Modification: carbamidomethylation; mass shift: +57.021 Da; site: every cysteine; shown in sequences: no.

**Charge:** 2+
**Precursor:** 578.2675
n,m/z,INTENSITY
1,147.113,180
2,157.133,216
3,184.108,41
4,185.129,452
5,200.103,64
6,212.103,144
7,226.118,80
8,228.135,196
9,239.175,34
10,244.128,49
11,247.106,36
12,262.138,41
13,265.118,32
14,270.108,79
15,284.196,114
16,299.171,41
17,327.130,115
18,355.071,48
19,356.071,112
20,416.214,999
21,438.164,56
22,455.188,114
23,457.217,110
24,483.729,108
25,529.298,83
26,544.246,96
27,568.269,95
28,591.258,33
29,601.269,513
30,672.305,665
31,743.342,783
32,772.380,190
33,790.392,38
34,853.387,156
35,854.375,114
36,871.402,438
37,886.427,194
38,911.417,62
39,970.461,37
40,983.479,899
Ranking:
1) GDPNDQIPGDK - high
Mods: none
Monoisotopic mass: 1154.5204 Da
Precursor mass error: +0.1 ppm
Share of listed intensity explained: 40%
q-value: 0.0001
From protein: Chromodomain-helicase-DNA-binding protein 1 (chd-1, O17909)
Position in protein: 224-234
Protein's organism: Caenorhabditis elegans
Order not fixed by the main ion series: G1-D2, D5-Q6, P8-G9
Matched peaks:
- 147.113: y1
- 244.128: y2-H2O
- 262.138: y2
- 270.108: b3
- 327.130: internal-DPN
- 416.214: y4
- 455.188: internal-PNDQ
- 483.729: y9-NH3^2
- 529.298: y5
- 568.269: internal-PNDQI
- 772.380: y7
- 886.427: y8
- 983.479: y9

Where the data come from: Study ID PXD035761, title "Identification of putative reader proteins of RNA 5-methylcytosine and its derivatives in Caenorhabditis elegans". Species of origin: Caenorhabditis elegans. Protease used: trypsin. The peptides were measured on Q Exactive. Note that fragments of known charge are reported as if singly charged.